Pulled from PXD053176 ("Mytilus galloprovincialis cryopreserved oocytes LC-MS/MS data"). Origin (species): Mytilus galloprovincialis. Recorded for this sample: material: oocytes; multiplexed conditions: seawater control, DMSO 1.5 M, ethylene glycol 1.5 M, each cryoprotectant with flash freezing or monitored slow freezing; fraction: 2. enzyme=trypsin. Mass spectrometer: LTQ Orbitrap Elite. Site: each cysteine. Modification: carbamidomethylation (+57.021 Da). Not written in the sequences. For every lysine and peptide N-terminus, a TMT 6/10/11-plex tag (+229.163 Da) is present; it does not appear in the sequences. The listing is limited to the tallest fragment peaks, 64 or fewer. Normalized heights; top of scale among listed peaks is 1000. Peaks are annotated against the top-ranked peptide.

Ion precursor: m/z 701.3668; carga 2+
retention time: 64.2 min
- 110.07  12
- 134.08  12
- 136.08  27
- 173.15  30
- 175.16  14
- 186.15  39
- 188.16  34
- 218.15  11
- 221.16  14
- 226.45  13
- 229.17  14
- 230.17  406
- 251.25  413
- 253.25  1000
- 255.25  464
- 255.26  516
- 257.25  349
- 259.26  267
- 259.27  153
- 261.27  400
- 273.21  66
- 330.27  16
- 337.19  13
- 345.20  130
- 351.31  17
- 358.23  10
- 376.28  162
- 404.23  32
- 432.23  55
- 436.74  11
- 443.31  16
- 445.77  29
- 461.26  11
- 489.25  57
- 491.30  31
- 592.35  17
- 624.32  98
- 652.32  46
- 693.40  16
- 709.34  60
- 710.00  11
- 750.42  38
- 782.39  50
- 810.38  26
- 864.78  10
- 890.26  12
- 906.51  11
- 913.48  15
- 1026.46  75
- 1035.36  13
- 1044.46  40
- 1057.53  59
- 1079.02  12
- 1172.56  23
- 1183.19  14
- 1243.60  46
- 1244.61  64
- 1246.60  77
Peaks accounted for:
  376.28 y1 +K
  491.30 y2 +D
  592.35 y3 +T
  693.40 y4 +T
  750.42 y5 +G
  913.48 y6 +Y
  1057.53 y8 +SG
  345.20 b1 +D
  432.23 b2 +S
  489.25 b3 +G
  652.32 b4 +Y
  709.34 b5 +G
  810.38 b6 +T
  1026.46 b8 +TD
  404.23 a2
  461.26 a3
  624.32 a4
  782.39 a6
  136.08 Imm-Y
  230.17 tag ion
ID: DSGYGTTDK
ID confidence: 99%
Competing matches: none
Elemental formula: C54[13C]8H98N12[15N]2O22; Calculated mass: 1400.7189 Da; Precursor error: +0.1 ppm; Intensity explained: 25%; Backbone bonds with an ion: 8 of 8; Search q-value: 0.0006; From protein: DNA topoisomerase 2-associated protein PAT1 (MGAL_10B027313, A0A8B6HSB1); Taxon: Mytilus galloprovincialis; Neutral mass: 1400.719 Da